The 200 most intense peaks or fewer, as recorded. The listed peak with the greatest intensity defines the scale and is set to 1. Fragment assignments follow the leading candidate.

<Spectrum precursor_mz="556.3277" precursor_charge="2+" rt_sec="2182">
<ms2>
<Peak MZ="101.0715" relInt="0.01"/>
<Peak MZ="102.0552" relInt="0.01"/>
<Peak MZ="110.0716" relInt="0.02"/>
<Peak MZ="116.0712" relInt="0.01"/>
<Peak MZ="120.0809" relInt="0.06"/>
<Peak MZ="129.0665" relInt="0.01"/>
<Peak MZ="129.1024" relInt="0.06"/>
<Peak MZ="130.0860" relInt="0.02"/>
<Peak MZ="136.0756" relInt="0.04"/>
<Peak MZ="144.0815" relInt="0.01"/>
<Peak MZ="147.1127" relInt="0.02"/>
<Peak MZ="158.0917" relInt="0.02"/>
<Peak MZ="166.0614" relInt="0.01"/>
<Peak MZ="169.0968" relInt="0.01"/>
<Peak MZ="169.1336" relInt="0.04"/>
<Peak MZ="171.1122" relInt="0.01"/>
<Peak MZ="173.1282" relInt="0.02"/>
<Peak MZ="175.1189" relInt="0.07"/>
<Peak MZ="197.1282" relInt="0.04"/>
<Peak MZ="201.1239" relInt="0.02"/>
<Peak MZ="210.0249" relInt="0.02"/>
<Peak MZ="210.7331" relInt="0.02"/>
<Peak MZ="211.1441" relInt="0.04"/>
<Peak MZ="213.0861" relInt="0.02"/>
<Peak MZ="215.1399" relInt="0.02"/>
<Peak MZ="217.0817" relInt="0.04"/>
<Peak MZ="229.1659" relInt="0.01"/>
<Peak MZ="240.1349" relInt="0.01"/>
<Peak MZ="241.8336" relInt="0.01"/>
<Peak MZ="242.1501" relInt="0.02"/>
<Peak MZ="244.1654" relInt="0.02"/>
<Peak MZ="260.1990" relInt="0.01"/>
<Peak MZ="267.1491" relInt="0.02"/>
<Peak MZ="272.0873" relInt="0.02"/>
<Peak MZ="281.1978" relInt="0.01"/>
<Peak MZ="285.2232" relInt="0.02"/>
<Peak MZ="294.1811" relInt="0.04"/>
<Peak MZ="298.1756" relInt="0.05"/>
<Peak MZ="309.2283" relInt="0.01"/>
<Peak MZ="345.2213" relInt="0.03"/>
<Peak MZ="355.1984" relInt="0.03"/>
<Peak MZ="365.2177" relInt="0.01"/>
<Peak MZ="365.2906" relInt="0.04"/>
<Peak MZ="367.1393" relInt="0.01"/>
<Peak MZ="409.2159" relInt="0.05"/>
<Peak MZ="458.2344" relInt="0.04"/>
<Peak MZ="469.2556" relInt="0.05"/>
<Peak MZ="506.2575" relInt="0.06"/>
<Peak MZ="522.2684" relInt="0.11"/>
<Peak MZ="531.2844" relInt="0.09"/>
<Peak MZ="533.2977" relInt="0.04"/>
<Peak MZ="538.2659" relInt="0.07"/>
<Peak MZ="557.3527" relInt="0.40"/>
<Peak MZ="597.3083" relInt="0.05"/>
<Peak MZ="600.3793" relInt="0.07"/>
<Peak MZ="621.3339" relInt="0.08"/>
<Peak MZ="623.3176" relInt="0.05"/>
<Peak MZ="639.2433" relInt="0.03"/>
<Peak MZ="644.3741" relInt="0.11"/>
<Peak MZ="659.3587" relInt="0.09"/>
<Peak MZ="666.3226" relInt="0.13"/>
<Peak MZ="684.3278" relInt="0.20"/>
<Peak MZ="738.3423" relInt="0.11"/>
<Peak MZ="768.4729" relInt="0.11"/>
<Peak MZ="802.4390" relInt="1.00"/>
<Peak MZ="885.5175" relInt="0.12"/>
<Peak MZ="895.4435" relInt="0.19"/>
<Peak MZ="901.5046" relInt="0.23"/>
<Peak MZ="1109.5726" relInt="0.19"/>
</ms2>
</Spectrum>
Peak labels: 102.0552 -> Imm-E, 158.0917 -> y1-NH3, 175.1189 -> y1, 211.1441 -> b2, 242.1501 -> internal ALG, 345.2213 -> y3, 355.1984 -> internal PVSA, 531.2844 -> y5, 644.3741 -> y6, 802.4390 -> y8, 901.5046 -> y9
Top hit: LPVSALGEGLR - very high, 99%
Molecular formula: C49H86N14O15
Calculated mass: 1110.6397 Da
Backbone bonds with an ion: 6 of 10
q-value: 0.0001
Species: Chlamydomonas reinhardtii
Observed mass: 1110.641 Da

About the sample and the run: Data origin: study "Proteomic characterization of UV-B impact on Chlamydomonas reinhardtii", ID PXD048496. Origin (species): Chlamydomonas reinhardtii. The digest was prepared with trypsin. Run on Q Exactive HF.